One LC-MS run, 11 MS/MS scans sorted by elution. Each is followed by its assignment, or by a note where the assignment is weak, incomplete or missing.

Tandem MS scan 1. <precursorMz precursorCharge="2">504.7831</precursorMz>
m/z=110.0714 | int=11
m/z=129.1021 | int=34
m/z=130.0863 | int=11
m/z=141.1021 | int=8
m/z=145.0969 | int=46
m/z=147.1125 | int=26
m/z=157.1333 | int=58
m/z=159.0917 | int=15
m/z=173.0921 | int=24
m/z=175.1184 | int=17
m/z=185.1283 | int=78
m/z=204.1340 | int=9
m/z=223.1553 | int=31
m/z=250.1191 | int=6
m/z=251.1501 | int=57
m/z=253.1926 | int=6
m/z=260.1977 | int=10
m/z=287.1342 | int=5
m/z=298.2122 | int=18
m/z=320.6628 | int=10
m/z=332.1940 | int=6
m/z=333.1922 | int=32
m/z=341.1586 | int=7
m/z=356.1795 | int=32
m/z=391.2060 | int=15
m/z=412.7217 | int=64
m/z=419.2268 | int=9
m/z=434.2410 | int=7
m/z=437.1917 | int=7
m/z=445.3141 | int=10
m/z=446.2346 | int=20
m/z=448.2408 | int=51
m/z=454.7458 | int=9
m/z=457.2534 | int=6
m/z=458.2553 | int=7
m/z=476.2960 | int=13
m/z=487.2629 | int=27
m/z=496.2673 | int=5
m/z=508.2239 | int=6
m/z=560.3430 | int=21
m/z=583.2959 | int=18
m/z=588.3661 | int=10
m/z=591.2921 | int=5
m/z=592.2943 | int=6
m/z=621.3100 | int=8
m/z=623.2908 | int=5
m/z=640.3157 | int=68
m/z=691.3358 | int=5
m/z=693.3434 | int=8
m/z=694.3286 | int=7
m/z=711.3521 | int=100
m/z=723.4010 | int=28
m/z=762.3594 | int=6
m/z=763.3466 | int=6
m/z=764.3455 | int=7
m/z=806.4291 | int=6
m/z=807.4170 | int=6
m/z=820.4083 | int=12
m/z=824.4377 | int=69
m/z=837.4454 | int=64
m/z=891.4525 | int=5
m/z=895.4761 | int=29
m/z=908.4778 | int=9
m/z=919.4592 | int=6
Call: IALAGHNGAGK - 99%
Precursor mass error: +0.4 ppm | Intensity explained: 55% | Order not shown by the fragments: G8-A9
Matched peaks: {"110.0714": "immonium H", "129.1021": "y1-H2O", "130.0863": "y1-NH3", "147.1125": "y1", "157.1333": "a2", "185.1283": "b2", "204.1340": "y2", "298.2122": "b3", "320.6628": "y7++", "332.1940": "y4", "356.1795": "y8++", "412.7217": "y9++", "446.2346": "y5", "448.2408": "y10++", "496.2673": "parent-NH3++", "583.2959": "y6", "623.2908": "y7-NH3", "640.3157": "y7", "694.3286": "y8-NH3", "711.3521": "y8", "807.4170": "y9-NH3", "824.4377": "y9", "895.4761": "y10"}
Likely interfering peptide: TANYDGKLK/2 at m/z 505.27, with b2 173.0921, y2 260.1977, b3 287.1342, y4 445.3141, y5 560.3430, y6 723.4010, y7 837.4454, y8 908.4778

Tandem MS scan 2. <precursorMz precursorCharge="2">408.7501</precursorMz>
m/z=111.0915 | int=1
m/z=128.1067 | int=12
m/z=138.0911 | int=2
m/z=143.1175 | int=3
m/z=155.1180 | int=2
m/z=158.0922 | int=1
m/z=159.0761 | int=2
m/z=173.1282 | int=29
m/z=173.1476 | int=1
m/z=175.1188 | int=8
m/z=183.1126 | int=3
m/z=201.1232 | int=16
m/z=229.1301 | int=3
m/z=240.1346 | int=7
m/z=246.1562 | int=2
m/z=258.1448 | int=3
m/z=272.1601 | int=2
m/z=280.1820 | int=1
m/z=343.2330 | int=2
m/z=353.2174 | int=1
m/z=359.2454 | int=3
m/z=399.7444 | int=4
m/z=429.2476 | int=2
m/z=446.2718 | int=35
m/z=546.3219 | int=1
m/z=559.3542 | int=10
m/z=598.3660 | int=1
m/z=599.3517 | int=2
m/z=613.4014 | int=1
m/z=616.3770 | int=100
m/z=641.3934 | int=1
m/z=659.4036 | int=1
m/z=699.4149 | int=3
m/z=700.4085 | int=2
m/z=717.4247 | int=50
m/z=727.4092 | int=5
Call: VTGISLAR - 99%
Precursor mass error: -1.0 ppm | Intensity explained: 88% | Order not shown by the fragments: S5-L6
Matched peaks: {"158.0922": "y1-NH3", "159.0761": "internal TG", "173.1282": "a2", "175.1188": "y1", "183.1126": "b2-H2O", "201.1232": "b2", "229.1301": "y2-NH3", "240.1346": "b3-H2O", "246.1562": "y2", "258.1448": "b3", "272.1601": "internal TGI", "280.1820": "y5++", "353.2174": "b4-H2O", "399.7444": "parent-H2O++", "429.2476": "y4-NH3", "446.2718": "y4", "559.3542": "y5", "598.3660": "y6-H2O", "599.3517": "y6-NH3", "616.3770": "y6", "699.4149": "y7-H2O", "717.4247": "y7"}

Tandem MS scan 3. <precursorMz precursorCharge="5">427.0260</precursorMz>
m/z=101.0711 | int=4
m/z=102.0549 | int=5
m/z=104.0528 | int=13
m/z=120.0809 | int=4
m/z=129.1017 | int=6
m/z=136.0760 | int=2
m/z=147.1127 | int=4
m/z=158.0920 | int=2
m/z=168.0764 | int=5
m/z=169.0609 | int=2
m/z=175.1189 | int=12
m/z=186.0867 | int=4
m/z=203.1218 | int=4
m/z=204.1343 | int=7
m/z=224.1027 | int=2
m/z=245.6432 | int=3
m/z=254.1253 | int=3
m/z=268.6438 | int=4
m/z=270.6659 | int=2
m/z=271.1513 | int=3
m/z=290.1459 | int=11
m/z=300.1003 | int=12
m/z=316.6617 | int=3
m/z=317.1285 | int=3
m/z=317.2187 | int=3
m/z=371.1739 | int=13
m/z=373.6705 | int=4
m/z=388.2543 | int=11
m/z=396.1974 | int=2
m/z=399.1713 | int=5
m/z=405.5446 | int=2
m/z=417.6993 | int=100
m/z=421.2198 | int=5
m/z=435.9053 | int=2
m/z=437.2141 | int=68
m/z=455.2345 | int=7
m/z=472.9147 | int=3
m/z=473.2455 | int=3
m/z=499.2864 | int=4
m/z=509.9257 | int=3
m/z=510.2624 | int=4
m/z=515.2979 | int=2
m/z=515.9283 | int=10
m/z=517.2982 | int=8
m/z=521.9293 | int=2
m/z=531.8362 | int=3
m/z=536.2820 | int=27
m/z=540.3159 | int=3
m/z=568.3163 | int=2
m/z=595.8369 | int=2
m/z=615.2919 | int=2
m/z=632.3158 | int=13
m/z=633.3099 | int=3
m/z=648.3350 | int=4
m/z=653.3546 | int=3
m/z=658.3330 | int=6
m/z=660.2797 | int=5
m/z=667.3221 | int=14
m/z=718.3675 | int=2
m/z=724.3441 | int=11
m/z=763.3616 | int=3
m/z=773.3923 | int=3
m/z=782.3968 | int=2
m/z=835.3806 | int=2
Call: NRPSLEEFEKKMETHKK - 90%
Precursor mass error: +2.1 ppm | Intensity explained: 12% | Order not shown by the fragments: N1-R2, P3-S4, F8-E9, M12-K16
Matched peaks: {"102.0549": "immonium E", "104.0528": "immonium M", "120.0809": "immonium F", "129.1017": "y1-H2O", "147.1127": "y1", "254.1253": "b2-NH3", "271.1513": "b2", "435.9053": "y10+++", "455.2345": "b4", "515.2979": "y8++", "521.9293": "y12+++", "568.3163": "b5", "653.3546": "y10++", "773.3923": "y6", "782.3968": "y12++"}
Likely interfering peptide: QGMVFDR/2 at m/z 426.71, with y1 175.1189, b2 186.0867, y2 290.1459, b3 317.1285, y3 437.2141, y4 536.2820, y5 667.3221, y6 724.3441

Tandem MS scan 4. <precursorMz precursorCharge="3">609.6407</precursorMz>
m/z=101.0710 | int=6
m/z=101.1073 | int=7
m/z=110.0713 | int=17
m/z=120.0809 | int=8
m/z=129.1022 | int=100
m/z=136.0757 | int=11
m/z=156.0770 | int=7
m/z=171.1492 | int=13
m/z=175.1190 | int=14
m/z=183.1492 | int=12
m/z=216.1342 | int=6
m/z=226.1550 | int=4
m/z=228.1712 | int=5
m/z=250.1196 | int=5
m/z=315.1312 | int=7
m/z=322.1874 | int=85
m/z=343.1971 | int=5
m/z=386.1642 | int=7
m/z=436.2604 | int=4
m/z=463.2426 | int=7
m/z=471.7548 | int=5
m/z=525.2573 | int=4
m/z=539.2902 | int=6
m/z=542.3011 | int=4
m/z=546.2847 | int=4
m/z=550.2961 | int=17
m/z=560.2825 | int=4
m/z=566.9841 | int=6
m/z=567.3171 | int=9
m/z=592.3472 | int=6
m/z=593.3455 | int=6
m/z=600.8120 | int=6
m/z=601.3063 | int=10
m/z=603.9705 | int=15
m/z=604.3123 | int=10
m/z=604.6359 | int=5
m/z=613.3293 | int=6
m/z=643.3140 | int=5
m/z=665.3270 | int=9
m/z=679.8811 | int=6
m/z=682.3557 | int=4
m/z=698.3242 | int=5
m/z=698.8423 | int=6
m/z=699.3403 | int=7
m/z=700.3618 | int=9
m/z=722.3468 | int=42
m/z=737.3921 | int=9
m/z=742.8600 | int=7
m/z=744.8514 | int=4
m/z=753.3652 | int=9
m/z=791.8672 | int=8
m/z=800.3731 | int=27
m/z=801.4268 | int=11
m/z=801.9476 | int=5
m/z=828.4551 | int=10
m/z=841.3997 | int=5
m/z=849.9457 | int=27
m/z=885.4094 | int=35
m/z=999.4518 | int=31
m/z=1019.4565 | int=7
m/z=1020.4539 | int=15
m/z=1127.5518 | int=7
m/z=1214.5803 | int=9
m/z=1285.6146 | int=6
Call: KVDAQASKNYGDLDFR - 99%
Precursor mass error: +2.4 ppm | Intensity explained: 54% | Order not shown by the fragments: K1-V2, A4-Q5, L13-D14
Matched peaks: {"101.0710": "immonium Q", "101.1073": "a1", "120.0809": "immonium F", "136.0757": "immonium Y", "175.1190": "y1", "216.1342": "internal SK", "228.1712": "b2", "315.1312": "internal DAQ", "322.1874": "y2", "343.1971": "b3", "386.1642": "internal DAQA", "463.2426": "b9-NH3++", "471.7548": "b9++", "550.2961": "y4", "613.3293": "b6", "643.3140": "y11++", "665.3270": "y5", "682.3557": "b7-H2O", "700.3618": "b7", "722.3468": "y6", "742.8600": "y13++", "744.8514": "b14-NH3++", "753.3652": "b14++", "791.8672": "y14-NH3++", "800.3731": "y14++", "828.4551": "b8", "841.3997": "y15-NH3++", "885.4094": "y7", "999.4518": "y8", "1127.5518": "y9", "1214.5803": "y10", "1285.6146": "y11"}

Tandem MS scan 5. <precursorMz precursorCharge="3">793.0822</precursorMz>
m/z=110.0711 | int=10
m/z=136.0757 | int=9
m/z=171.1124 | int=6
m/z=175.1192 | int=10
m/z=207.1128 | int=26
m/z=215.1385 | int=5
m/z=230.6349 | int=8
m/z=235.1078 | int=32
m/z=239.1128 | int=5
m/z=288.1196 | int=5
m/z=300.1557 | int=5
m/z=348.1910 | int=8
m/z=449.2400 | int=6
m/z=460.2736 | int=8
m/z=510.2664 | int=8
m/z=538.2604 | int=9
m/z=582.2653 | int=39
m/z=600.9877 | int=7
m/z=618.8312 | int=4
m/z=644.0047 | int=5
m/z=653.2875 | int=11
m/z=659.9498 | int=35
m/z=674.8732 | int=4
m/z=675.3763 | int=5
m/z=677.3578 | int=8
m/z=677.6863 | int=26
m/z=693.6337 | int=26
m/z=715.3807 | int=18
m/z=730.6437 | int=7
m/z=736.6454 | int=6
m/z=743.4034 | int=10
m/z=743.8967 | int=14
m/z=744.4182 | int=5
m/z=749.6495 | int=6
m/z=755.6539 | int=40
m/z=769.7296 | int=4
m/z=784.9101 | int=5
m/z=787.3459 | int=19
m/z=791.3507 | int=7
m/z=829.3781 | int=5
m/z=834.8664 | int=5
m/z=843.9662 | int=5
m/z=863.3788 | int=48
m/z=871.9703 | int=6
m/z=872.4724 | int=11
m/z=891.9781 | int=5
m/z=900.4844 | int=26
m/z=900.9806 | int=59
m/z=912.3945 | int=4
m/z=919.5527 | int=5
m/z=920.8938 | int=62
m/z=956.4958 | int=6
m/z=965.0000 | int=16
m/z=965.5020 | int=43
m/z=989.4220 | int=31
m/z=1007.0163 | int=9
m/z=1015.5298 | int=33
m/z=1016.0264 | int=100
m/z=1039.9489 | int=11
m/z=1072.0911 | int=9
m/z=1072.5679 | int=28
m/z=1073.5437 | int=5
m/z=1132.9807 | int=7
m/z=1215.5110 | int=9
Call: AYITEGGTVHLSNDSKRPYLR - 90%
Precursor mass error: +2.6 ppm | Intensity explained: 25% | Order not shown by the fragments: A1-Y2, G7-V9, L11-D14, S15-L20
Matched peaks: {"110.0711": "immonium H", "136.0757": "immonium Y", "175.1192": "y1", "207.1128": "a2", "235.1078": "b2", "288.1196": "internal TEG", "348.1910": "b3", "449.2400": "b4", "460.2736": "y7++", "674.8732": "y11++", "675.3763": "y11++ 13C", "677.3578": "y18+++", "743.4034": "y12++", "871.9703": "y15++", "872.4724": "y15++ 13C", "891.9781": "y16-NH3++", "900.4844": "y16++", "919.5527": "y7", "956.4958": "y17-NH3++", "965.0000": "y17++", "1007.0163": "y18-NH3++", "1015.5298": "y18++"}

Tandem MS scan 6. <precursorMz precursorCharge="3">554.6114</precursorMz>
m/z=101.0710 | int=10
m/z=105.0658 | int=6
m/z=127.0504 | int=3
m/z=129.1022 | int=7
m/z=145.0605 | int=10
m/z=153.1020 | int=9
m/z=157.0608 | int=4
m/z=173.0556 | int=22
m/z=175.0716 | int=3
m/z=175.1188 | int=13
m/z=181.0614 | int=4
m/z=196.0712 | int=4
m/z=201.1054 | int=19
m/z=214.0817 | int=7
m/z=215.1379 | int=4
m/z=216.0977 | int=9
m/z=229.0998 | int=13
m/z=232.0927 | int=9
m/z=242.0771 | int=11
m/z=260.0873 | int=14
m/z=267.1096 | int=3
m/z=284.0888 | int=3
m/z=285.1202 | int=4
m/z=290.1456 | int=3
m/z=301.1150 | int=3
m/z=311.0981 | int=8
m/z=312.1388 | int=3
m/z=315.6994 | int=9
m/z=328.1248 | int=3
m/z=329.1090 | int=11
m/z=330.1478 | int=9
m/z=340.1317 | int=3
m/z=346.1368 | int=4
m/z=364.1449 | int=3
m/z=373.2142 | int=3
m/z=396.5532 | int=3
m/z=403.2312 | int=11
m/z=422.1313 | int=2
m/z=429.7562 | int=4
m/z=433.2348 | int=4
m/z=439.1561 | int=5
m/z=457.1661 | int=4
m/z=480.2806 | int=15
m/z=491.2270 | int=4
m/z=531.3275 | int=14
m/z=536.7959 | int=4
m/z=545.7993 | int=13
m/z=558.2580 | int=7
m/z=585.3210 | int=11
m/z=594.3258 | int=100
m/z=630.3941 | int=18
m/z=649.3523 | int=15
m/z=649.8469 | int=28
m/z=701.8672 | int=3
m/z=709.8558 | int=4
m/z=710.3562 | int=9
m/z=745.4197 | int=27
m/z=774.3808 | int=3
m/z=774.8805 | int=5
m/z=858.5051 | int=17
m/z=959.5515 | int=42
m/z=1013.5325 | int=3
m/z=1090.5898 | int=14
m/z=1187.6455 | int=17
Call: DGSSQPMTLDVKLDR - 99%
Precursor mass error: +2.0 ppm | Intensity explained: 82% | Order not shown by the fragments: D1-G2, S4-Q5
Matched peaks: {"101.0710": "immonium Q", "145.0605": "a2", "157.0608": "internal SS-H2O", "173.0556": "b2", "175.0716": "internal SS", "175.1188": "y1", "201.1054": "internal PM-CO", "215.1379": "internal TL", "216.0977": "internal SQ", "229.0998": "internal PM", "232.0927": "a3", "242.0771": "b3-H2O", "260.0873": "b3", "290.1456": "y2", "312.1388": "internal PMT-H2O", "315.6994": "y5++", "329.1090": "b4-H2O", "330.1478": "internal PMT", "373.2142": "y6++", "403.2312": "y3", "429.7562": "y7++", "457.1661": "b5-H2O", "480.2806": "y8++", "531.3275": "y4", "536.7959": "y9-H2O++", "545.7993": "y9++", "558.2580": "internal PMTLD", "585.3210": "y10-H2O++", "594.3258": "y10++", "630.3941": "y5", "649.3523": "y11-H2O++", "649.8469": "y11-NH3++", "701.8672": "y12++", "745.4197": "y6", "858.5051": "y7", "959.5515": "y8", "1090.5898": "y9", "1187.6455": "y10"}

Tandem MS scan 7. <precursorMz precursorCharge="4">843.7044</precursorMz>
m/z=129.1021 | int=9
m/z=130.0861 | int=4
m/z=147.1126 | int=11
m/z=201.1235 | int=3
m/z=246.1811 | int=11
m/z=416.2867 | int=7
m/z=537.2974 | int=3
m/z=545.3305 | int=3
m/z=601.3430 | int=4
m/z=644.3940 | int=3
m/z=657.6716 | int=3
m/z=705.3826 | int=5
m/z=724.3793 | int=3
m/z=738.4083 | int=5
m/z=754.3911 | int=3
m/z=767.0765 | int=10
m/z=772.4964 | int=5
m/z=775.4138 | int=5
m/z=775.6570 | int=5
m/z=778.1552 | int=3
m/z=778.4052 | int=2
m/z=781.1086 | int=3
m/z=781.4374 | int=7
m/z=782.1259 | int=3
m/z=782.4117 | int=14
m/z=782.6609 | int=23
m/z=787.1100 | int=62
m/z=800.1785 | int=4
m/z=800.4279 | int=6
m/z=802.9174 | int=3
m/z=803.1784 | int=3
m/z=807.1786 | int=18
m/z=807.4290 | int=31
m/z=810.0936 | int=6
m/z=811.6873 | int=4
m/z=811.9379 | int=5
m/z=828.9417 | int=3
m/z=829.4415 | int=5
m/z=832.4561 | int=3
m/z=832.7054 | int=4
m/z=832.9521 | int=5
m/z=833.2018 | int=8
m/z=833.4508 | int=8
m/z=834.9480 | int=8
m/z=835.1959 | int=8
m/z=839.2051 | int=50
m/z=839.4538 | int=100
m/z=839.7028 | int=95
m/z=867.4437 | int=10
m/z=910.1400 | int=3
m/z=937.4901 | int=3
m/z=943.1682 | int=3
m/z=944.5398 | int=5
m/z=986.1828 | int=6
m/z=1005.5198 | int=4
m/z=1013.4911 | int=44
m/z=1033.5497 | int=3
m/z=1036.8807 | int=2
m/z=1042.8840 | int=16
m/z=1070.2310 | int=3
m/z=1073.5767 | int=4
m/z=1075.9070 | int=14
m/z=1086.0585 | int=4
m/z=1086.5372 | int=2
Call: AYEISNVARVLQLNLWQGDKEKSPVPNFR - 60%
Matched peaks: {"537.2974": "y9++", "601.3430": "y10++", "767.0765": "b20+++", "810.0936": "b21+++", "839.2051": "parent-H2O++++", "839.4538": "parent-NH3++++", "839.7028": "parent-NH3++++ 13C", "944.5398": "y8", "1005.5198": "y17-H2O++", "1073.5767": "y9", "1086.0585": "b19++", "1086.5372": "b10-NH3"}

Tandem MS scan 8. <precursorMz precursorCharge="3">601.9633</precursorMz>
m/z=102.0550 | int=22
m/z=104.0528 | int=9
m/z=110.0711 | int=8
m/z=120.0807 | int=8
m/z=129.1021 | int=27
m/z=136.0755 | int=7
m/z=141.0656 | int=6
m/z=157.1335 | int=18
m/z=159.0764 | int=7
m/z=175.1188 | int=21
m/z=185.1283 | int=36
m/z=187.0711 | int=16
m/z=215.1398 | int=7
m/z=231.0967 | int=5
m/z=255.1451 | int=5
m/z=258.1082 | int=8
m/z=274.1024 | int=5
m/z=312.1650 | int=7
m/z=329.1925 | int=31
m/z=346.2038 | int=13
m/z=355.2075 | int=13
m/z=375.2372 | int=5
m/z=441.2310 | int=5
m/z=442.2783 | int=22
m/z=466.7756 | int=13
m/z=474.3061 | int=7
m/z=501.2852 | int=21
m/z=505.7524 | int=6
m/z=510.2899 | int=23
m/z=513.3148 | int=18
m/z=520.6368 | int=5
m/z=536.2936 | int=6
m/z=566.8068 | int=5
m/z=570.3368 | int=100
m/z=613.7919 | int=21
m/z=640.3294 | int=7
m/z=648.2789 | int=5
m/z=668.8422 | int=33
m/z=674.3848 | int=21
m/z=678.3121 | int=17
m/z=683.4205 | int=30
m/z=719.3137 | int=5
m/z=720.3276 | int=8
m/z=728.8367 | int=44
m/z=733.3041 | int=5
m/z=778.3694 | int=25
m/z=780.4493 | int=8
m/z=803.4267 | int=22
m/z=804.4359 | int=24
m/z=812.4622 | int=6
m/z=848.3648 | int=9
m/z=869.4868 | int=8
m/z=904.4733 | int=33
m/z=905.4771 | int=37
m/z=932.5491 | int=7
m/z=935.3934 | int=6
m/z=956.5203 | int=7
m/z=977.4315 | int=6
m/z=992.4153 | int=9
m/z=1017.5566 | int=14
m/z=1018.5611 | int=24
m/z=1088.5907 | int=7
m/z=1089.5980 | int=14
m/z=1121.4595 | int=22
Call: ADAMKMAESGELGALGPR - 99%
Precursor mass error: +1.4 ppm | Intensity explained: 38% | Order not shown by the fragments: A1-D2, M4-M6, G16-P17
Matched peaks: {"102.0550": "immonium E", "104.0528": "immonium M", "159.0764": "a2", "175.1188": "y1", "187.0711": "b2", "255.1451": "y2-NH3", "258.1082": "b3", "274.1024": "internal ESG", "312.1650": "y3-NH3", "329.1925": "y3", "442.2783": "y4", "513.3148": "y5", "570.3368": "y6", "648.2789": "b6", "683.4205": "y7", "719.3137": "b7", "812.4622": "y8", "848.3648": "b8", "869.4868": "y9", "935.3934": "b9", "956.5203": "y10", "992.4153": "b10", "1121.4595": "b11"}

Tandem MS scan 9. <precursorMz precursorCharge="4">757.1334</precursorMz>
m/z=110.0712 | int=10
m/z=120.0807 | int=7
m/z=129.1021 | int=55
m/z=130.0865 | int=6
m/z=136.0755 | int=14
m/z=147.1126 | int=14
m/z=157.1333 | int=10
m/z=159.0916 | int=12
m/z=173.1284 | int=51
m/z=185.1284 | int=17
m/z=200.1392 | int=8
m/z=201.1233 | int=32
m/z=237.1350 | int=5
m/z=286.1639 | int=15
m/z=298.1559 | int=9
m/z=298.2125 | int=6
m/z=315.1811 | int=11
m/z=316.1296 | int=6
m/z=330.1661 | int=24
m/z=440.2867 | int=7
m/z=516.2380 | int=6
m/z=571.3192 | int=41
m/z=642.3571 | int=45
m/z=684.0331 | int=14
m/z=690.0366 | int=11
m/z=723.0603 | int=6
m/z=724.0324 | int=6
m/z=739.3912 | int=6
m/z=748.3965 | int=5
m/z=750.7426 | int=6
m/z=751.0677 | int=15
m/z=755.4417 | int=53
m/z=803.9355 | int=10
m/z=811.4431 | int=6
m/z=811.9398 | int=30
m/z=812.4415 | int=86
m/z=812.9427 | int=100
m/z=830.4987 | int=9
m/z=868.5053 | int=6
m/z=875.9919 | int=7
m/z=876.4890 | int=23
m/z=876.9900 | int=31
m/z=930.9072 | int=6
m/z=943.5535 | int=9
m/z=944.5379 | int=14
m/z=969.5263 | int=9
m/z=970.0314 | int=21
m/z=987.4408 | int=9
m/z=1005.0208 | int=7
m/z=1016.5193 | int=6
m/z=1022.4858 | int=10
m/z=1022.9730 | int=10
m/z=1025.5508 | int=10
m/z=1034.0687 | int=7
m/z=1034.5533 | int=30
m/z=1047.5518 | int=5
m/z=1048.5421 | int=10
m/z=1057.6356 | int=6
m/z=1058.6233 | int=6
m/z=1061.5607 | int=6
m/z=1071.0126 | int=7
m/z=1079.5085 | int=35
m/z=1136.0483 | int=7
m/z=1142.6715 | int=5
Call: IALAALNPHAGEHGAFGDEDGNIIAPAVER - 90%
Precursor mass error: -0.3 ppm | Intensity explained: 24% | Order not shown by the fragments: I1-A2, L6-G21, P26-R30
Matched peaks: {"110.0712": "immonium H", "120.0807": "immonium F", "157.1333": "a2", "185.1284": "b2", "286.1639": "y5++", "298.2125": "b3", "440.2867": "b5", "571.3192": "y5", "642.3571": "y6", "755.4417": "y7", "1022.4858": "b21++", "1079.5085": "b22++", "1136.0483": "b23++"}

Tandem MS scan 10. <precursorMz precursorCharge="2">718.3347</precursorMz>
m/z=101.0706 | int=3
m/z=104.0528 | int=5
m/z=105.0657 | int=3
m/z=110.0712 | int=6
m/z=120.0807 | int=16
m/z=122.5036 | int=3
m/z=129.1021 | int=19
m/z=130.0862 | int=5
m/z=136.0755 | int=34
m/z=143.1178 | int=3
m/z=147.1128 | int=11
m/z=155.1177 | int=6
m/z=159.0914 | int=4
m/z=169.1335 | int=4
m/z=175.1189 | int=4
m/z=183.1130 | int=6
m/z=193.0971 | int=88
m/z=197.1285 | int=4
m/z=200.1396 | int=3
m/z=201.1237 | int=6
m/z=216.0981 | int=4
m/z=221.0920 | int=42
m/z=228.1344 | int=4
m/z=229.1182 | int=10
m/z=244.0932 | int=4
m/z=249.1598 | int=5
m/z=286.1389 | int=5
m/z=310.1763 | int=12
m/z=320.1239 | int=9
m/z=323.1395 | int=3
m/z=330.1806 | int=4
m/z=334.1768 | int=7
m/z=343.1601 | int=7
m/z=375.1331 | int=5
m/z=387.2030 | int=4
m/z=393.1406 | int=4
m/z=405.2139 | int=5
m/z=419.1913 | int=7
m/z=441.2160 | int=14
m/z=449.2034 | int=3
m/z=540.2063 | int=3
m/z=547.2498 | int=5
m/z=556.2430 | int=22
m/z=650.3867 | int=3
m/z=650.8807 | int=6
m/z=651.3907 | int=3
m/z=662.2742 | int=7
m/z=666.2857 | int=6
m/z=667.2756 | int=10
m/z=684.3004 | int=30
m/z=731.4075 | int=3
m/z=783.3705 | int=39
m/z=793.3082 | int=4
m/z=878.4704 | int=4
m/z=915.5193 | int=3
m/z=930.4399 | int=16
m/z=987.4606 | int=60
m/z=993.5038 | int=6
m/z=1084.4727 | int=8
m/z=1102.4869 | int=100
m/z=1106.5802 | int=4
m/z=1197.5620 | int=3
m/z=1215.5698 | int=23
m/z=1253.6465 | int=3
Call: GYIDGFVQDMYK - 99%
Precursor mass error: +4.1 ppm | Intensity explained: 84% | Order not shown by the fragments: G1-Y2
Matched peaks: {"101.0706": "immonium Q", "104.0528": "immonium M", "120.0807": "immonium F", "129.1021": "y1-H2O", "130.0862": "y1-NH3", "136.0755": "immonium Y", "147.1128": "y1", "193.0971": "a2", "200.1396": "internal VQ-CO", "201.1237": "internal ID-CO", "216.0981": "internal QD-CO", "221.0920": "b2", "228.1344": "internal VQ", "229.1182": "internal ID", "244.0932": "internal QD", "286.1389": "internal IDG", "310.1763": "y2", "320.1239": "internal DGF", "334.1768": "b3", "343.1601": "internal VQD", "375.1331": "internal QDM", "419.1913": "internal DGFV", "441.2160": "y3", "449.2034": "b4", "556.2430": "y4", "666.2857": "y5-H2O", "667.2756": "y5-NH3", "684.3004": "y5", "783.3705": "y6", "930.4399": "y7", "987.4606": "y8", "1084.4727": "y9-H2O", "1102.4869": "y9", "1197.5620": "y10-H2O", "1215.5698": "y10"}

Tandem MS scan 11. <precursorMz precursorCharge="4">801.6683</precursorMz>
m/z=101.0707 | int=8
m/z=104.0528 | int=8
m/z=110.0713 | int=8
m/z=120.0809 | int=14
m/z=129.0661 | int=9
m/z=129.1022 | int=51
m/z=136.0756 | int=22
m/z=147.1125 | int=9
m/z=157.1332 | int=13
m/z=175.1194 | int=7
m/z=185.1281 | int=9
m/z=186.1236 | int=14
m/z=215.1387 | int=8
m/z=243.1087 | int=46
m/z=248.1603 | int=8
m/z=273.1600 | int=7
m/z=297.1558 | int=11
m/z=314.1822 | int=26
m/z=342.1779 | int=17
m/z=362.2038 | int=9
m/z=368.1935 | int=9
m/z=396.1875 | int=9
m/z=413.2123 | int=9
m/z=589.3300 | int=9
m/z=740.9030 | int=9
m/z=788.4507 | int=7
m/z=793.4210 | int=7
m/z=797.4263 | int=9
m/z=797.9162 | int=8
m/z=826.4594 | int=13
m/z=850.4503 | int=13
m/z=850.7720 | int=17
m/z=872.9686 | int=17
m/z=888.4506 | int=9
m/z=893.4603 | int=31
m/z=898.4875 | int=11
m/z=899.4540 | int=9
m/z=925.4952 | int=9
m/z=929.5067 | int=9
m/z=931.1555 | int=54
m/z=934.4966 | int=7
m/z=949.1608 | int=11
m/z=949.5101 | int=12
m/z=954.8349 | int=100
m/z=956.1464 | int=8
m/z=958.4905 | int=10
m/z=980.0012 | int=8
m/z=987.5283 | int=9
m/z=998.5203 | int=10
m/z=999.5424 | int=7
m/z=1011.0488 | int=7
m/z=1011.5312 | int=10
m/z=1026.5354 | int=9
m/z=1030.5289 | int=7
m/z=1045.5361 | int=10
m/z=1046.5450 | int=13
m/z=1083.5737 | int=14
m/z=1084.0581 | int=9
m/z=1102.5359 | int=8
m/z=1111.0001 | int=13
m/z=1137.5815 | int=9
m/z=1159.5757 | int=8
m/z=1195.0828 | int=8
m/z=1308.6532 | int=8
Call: AGNVALEEVIMALRTRAGQFGDVTDNINTK - 90%
Precursor mass error: +1.1 ppm | Intensity explained: 53% | Order not shown by the fragments: A1-G2, E8-A17, G18-D25, N26-I27
Matched peaks: {"101.0707": "a2", "104.0528": "immonium M", "120.0809": "immonium F", "129.0661": "b2", "129.1022": "y1-H2O", "147.1125": "y1", "157.1332": "internal AL-CO", "185.1281": "internal AL", "243.1087": "b3", "248.1603": "y2", "314.1822": "a4", "342.1779": "b4", "362.2038": "y3", "396.1875": "b5-NH3", "413.2123": "b5", "589.3300": "y5", "850.4503": "y23+++", "893.4603": "y24+++", "898.4875": "b17++", "931.1555": "y25+++", "954.8349": "y26+++", "1030.5289": "y19-NH3++"}

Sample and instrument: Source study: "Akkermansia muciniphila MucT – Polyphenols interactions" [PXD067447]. The sample derives from Akkermansia muciniphila ATCC BAA-835. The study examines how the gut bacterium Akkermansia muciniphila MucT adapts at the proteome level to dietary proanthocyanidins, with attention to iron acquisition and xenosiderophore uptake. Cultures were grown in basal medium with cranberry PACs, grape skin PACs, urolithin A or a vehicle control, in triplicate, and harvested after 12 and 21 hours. Sample details: strain: MucT (ATCC BAA-835); material: cells; medium: basal medium; treatment: vehicle control; time: 21 h. The peptides result from digestion with trypsin. Mass spectrometer: Orbitrap Exploris 480. Fragmentation method: HCD.